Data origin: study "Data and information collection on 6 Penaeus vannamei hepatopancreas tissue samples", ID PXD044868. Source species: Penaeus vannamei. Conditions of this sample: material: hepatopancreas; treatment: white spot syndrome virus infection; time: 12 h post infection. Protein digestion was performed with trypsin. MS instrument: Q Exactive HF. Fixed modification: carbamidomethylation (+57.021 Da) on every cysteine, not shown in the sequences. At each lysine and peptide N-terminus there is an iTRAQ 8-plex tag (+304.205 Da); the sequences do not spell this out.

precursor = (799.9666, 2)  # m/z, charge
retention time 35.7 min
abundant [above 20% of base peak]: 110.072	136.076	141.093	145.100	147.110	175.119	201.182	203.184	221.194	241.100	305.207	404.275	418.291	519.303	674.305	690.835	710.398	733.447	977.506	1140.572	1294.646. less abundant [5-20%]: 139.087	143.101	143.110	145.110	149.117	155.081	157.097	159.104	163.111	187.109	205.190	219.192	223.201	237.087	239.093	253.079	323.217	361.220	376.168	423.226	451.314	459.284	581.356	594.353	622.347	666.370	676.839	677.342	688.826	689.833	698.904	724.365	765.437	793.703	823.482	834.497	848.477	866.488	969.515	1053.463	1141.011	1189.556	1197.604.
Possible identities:
1) VDFVTPANK (confidence 85%)
2) anything else (confidence 15%)
Mass error: -6.4 ppm | Bonds covered: 6 of 8 | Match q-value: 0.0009 | Species: Penaeus vannamei | Measured neutral mass: 1597.919 Da | Peptide ends: one end was not made by the enzyme
Peak annotations: 451.314: y1, 733.447: y4, 834.497: y5, 404.275: b1, 519.303: b2, 666.370: b3, 765.437: b4, 866.488: b5, 848.477: b5-H2O, 305.207: intact tag